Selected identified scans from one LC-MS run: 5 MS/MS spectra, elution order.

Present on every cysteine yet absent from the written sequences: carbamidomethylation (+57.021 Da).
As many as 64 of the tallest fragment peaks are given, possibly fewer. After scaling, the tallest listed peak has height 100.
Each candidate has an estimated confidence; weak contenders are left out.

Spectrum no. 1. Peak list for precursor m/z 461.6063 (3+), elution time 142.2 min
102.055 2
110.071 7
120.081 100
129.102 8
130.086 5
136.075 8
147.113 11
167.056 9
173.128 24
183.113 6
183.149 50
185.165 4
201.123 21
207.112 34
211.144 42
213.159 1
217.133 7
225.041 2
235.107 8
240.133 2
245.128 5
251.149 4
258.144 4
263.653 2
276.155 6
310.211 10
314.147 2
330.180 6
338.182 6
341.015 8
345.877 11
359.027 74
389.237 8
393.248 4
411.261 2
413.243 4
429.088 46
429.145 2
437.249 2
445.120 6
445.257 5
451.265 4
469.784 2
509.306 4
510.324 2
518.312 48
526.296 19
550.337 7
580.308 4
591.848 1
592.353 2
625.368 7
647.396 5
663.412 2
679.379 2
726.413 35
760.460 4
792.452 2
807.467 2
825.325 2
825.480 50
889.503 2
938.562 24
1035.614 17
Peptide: ISFPLVTVHLEK
Conf.: 99%
Identified fragments: imm(F) 120.081, y7 825.480, int PL-CO 183.149, y9^2 518.312, int PL 211.144, y6 726.413, int SF-CO 207.112, a2 173.128, y8 938.562, b2 201.123, y4 526.296, y9 1035.614, y9^3 345.877, y1 147.113, int PLV 310.211, y1-H2O 129.102, y3 389.237, int SF 235.107, y5 625.368, imm(H) 110.071, int FP-CO 217.133, int TVH 338.182, y2 276.155, b3-H2O 330.180, b2-H2O 183.113, y1-NH3 130.086, int FP 245.128, int HL 251.149, int TVHL 451.265, int LV-CO 185.165, y9-H2O^2 509.306, y7^2 413.243, y2-H2O 258.144, imm(E) 102.055, int VTVH 437.249, y8^2 469.784, int PLVT 411.261, y4^2 263.653, y7-H2O 807.467, int PLVTV 510.324, y10^2 M+1 592.353, y10^2 591.848, int LV 213.159

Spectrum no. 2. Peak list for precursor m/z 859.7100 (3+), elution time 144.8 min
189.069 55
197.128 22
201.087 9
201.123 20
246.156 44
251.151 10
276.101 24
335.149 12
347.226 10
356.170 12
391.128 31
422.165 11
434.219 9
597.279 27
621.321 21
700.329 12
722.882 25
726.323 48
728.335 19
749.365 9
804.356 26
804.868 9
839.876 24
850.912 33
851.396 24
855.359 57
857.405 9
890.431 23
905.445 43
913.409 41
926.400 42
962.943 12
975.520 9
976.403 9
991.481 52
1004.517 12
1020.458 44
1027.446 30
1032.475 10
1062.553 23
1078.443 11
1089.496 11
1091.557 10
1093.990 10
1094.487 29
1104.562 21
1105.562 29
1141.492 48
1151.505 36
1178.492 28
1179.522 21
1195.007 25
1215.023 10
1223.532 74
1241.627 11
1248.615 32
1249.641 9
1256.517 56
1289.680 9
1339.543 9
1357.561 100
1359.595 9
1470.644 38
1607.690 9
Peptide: MGSDFDVFAHITN[+0.9840]NTAEEYVCR
Conf.: 98%
Identified fragments: y11 1357.561, y21^2 1223.532, y6 855.359, y10 1256.517, b2 189.069, y9 1141.492, y5 726.323, y17^2 1020.458, y7 926.400, y15^2 913.409, y12 1470.644, y19^2 1151.505, b4 391.128, y8 1027.446, y4 597.279, y13^2 804.356, y14^2 839.876, b3 276.101, y2 335.149, int FAH 356.170, y16^2 962.943, y18^2 1093.990, y21-NH3^2 1215.023, int HI 251.151, y11-H2O 1339.543, y3 434.219, int AE 201.087

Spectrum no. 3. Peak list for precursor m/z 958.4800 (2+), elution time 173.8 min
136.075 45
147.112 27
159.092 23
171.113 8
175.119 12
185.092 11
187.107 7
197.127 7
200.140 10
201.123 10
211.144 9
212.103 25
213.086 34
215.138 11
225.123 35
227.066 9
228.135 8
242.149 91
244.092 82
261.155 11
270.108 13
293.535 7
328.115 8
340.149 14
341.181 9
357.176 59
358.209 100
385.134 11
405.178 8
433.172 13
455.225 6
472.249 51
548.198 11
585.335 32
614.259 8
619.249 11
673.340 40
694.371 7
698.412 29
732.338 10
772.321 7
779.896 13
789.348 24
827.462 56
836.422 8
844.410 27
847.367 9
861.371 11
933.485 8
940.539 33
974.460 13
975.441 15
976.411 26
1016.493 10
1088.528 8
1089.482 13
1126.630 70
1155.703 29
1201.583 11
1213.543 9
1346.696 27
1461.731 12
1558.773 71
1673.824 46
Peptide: IQDPDGYWIEILNPNK at M+1
Conf.: 90%
Identified fragments: y3 358.209, b2 242.149, int QD 244.092, y13 1558.773, y9 1126.630, b3 357.176, y7 827.462, y4 472.249, y14 1673.824, imm(Y) 136.075, b2-NH3 225.123, int DP 213.086, y8 940.539, y5 585.335, y6 698.412, y1 147.112, y11 1346.696, int NP 212.103, b7 789.348, imm(W) 159.092, b3-NH3 340.149, int PDGY 433.172, y13^2 779.896, int PDG 270.108, y12 1461.731, int DPDG 385.134, y2 261.155, int PDGYW 619.249, int DP-CO 185.092, int LN-CO 200.140, y3-NH3 341.181, int DPD 328.115, int LN 228.135, b7-NH3 772.321, y4-NH3 455.225

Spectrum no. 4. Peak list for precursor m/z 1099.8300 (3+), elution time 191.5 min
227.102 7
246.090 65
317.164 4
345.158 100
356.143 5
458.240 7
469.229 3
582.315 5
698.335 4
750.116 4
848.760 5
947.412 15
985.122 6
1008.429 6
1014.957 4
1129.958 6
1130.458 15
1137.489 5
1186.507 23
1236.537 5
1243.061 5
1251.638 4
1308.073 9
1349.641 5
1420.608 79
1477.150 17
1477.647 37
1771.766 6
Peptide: NMVLPEELLDDEEYEEIVEDVRDECSK
Conf.: 90%
Identified fragments: b3 345.158, y23^2 1420.608, b2 246.090, y24^2 M+1 1477.647, y19^2 1186.507, y24^2 1477.150, y18^2 M+1 1130.458, b4 458.240, int PE 227.102, y18^2 1129.958, y8 1008.429, int PEELL 582.315, y9 1137.489, int PEE 356.143, y10 1236.537, y20^2 1243.061, y11 1349.641, y16^2 1014.957, a3 317.164, int LPEE 469.229

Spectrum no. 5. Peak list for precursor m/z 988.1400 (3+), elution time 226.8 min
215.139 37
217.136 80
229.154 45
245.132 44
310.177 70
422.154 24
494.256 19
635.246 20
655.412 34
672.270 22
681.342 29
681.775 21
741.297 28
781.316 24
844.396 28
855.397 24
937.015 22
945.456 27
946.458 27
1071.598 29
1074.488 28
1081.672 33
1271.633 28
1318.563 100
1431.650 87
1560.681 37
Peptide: MILGDVEETVTTIEIDEETYEEIYK
Conf.: 90%
Identified fragments: y10 1318.563, y11 1431.650, a2 217.136, y2 310.177, b2 245.132, int TI 215.139, y12 1560.681, y5 681.342, b12-H2O 1271.633, y6 844.396, y8 1074.488, y7 M+1 946.458, y7 945.456, int YEE 422.154

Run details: The material is from Homo sapiens. Sample conditions: material: cultured cells; medium: RPMI 1640 with 10% fetal calf serum. Fragmentation used: HCD.